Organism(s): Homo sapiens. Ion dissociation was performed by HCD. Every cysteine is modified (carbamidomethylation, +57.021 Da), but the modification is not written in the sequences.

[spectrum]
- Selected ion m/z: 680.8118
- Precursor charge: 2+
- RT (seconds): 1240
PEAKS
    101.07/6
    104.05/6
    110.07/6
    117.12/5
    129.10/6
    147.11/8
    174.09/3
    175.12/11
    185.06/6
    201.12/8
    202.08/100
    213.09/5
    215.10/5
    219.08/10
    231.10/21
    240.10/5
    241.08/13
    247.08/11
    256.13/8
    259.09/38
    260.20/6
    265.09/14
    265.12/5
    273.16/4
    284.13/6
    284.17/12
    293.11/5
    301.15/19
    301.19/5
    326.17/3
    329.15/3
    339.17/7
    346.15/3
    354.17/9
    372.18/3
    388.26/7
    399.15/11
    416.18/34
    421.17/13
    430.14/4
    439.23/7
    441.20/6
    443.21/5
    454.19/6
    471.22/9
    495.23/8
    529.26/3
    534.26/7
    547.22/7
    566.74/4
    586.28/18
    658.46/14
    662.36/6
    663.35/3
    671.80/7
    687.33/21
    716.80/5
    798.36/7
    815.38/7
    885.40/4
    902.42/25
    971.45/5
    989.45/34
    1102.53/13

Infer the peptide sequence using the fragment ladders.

The precursor m/z of 680.8118 at charge 2+ translates to a neutral mass of 1359.609 Da.

With water plus a proton (19.018) as the starting point, the y ladder from the C-terminus reads:
y1 147.11: +128.09 = K
y2 284.17: +137.06 = H
y ion 529.26: +245.09 = a gap (could be M + N, in either order)
y ion 586.28: +57.02 = G
y ion 687.33: +101.05 = T
y ion 815.38: +128.05 = Q
y ion 902.42: +87.04 = S
y ion 989.45: +87.03 = S
y ion 1102.53: +113.08 = L/I
Going from the last y ion to the whole peptide (MH+): 258.09 = possibly E + E

b ladder from the N-terminus, baseline proton = 1.007:
b2 259.09: +258.08 = possibly E + E
b3 372.18: +113.09 = L/I

Partial sequence: <258.08>LSSQTG<245.09>HK. I and L are not distinguished.

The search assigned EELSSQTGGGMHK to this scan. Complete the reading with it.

Gap 258.08 -> EE (258.085)
Gap 245.09 -> GGM (245.083)
The whole peptide comes to 1359.609 Da, against 1359.609 measured.

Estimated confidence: confident, 99%
Identified fragments: 147.11 y1 +K; 284.17 y2 +H; 529.26 y5 +GGM; 586.28 y6 +G; 687.33 y7 +T; 815.38 y8 +Q; 902.42 y9 +S; 989.45 y10 +S; 495.23 y10++; 1102.53 y11 +L; 259.09 b2 +EE; 372.18 b3 +L; 129.10 y1-H2O; 798.36 y8-NH3; 885.40 y9-NH3; 971.45 y10-H2O; 241.08 b2-H2O; 354.17 b3-H2O; 441.20 b4-H2O; 231.10 a2; 671.80 p-H2O++; 201.12 LS internal; 101.07 imm. Q; 104.05 imm. M; 110.07 imm. H